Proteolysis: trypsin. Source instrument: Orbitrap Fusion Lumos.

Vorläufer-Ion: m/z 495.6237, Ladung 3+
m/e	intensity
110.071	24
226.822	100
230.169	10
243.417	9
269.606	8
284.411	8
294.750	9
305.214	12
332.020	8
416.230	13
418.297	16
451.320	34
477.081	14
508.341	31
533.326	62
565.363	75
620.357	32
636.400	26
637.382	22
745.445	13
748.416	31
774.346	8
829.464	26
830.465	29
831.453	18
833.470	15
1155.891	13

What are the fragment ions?
y1 = 451.320, y2 = 508.341, y3 = 565.363, y4 = 636.400, b1 = 418.297, b2 = 533.326, b3 = 620.357, b4 = 748.416, b5-H2O = 831.453, whole tag = 305.214

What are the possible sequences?
(tmtpro)-IDSQTAGGK(tmtpro)
Estimated confidence: 99%